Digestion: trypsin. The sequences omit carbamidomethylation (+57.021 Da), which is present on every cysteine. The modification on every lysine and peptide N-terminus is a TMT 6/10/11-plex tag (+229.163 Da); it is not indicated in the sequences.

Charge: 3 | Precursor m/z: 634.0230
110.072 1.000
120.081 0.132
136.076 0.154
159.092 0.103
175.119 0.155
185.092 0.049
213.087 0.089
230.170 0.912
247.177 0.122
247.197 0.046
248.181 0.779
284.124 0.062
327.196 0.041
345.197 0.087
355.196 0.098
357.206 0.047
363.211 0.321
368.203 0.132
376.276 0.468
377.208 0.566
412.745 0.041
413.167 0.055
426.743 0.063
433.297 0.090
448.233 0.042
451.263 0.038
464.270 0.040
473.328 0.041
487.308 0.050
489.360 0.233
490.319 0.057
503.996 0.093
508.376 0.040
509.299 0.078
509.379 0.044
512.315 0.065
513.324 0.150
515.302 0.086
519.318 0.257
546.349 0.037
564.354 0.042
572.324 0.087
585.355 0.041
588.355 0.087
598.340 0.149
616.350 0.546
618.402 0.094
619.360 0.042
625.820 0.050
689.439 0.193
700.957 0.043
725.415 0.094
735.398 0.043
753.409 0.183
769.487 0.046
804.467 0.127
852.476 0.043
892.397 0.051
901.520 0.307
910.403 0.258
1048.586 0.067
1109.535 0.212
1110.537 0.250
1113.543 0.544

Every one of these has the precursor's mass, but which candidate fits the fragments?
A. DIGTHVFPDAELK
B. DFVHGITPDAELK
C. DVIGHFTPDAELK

Answer: A
Matches among the b and y ions: 15 for A, 8 for B and 8 for C.

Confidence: very strong, 99%
Labelled peaks:
mz,ion
110.072,H immonium
120.081,F immonium
185.092,internal PD-CO
213.087,internal PD
230.170,tag ion
284.124,internal PDA
345.197,b1
368.203,b5-H2O 2+
376.276,y1
377.208,b5 2+
413.167,internal PDAE
426.743,b6 2+
451.263,y6 2+
487.308,a3
489.360,y2
515.302,b3
588.355,a4
598.340,b4-H2O
616.350,b4
618.402,y3
689.439,y4
725.415,a5
735.398,b5-H2O
753.409,b5
804.467,y5
852.476,b6
901.520,y6
1048.586,y7